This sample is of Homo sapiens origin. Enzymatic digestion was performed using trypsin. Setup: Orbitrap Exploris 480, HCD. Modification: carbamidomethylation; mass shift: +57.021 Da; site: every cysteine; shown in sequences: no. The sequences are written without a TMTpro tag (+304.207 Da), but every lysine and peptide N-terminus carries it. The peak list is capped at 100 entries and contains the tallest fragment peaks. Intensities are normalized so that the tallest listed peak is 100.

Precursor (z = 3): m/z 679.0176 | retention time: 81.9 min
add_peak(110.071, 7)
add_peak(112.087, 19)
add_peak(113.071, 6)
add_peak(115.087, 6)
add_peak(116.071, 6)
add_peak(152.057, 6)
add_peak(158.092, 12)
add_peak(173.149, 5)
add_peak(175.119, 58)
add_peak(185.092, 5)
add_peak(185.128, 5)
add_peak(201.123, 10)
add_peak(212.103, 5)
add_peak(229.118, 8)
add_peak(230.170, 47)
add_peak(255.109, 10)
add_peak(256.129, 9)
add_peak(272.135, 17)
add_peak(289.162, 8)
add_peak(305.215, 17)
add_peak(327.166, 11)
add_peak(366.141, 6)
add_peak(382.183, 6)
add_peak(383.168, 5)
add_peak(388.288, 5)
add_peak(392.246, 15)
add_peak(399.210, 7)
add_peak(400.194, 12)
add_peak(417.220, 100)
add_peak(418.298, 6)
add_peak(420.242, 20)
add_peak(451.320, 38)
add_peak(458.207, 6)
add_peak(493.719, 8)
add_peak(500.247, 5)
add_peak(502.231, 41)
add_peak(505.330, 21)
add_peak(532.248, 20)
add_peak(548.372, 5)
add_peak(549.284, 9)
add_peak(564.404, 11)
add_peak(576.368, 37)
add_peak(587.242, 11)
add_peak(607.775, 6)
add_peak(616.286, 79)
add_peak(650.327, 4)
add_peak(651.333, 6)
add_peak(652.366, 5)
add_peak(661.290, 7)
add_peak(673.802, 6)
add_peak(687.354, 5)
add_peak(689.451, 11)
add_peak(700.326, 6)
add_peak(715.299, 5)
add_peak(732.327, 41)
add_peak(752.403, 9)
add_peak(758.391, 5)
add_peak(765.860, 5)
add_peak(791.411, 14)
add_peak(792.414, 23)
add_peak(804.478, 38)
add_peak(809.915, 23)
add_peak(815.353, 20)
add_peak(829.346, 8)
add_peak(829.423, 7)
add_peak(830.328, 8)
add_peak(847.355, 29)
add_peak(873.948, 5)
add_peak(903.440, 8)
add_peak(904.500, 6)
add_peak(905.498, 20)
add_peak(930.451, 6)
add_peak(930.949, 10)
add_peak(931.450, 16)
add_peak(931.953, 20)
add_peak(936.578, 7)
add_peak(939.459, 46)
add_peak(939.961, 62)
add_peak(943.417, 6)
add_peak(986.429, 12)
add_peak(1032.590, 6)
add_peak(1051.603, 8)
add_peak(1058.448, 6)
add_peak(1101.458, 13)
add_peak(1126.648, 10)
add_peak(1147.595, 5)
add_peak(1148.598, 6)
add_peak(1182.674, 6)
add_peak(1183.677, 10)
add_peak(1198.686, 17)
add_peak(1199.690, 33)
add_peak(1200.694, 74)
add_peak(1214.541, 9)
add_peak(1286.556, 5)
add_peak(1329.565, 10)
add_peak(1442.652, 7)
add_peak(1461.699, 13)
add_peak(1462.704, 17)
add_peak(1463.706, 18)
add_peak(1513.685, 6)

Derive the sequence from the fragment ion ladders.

Precursor m/z = 679.0176, charge = 3+, neutral mass = 2034.031 Da.

y series | from C-terminus | start H2O + H+ (19.018):
y1 175.119: +156.101 = R
y2 289.162: +114.043 = N
y3 417.220: +128.058 = Q
y4 532.248: +115.028 = D
y5 661.290: +129.042 = E
y6 732.327: +71.037 = A
y7 847.355: +115.028 = D
Gap between the last y ion and the whole peptide (MH+): 1187.68 = a stretch that the mass alone does not identify

From the N-terminus, the b series, with one proton (1.007) as its origin:
b1 392.246: +391.239 = S with the terminal +304.21
b2 505.330: +113.084 = L/I
b3 576.368: +71.038 = A
b4 689.451: +113.083 = L/I
b5 804.478: +115.027 = D
b7 1032.590: +228.112 = a gap that could be D + L/I, or E + V, or M + P

From b 1032.590, y 847.355 and the neutral mass: 156.10 = R

The steps fix SLALD{228.112}RDAEDQNR, where a mass stands for residues that they leave open. Read L as L or I.

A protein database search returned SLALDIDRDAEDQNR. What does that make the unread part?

ID accounts for the 228.112 gap (calc. 228.111).
Peptide mass: 2034.030 Da (calculated).

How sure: 99%
Fragment ions: y1 +R (175.12), y2 +N (289.16), y3 +Q (417.22), y4 +D (532.25), y5 +E (661.29), y6 +A (732.33), y7 +D (847.36), y8++ +R (502.23), y10++ +ID (616.29), y11++ +D (673.80), y13++ +AL (765.86), b1 +S (392.25), b2 +L (505.33), b3 +A (576.37), b4 +L (689.45), b5 +D (804.48), b7 +ID (1032.59), b9++ +RD (652.37), b11++ +AE (752.40), b12++ +D (809.92), b13++ +Q (873.95), y1-NH3 (158.09), y2-NH3 (272.14), y3-H2O (399.21), y3-NH3 (400.19), y6-NH3 (715.30), y7-H2O (829.35), y7-NH3 (830.33), y8-NH3 (986.43), y8-NH3++ (493.72), y9-NH3 (1101.46), y10-NH3 (1214.54), y10-NH3++ (607.78), y11-NH3 (1329.57), y12-NH3 (1442.65), y13-NH3 (1513.69), a3 (548.37), internal-LA (185.13), internal-LD-CO (201.12), internal-LD (229.12), internal-DIDR (500.25), R-NH3 immonium (112.09), whole tag (305.22)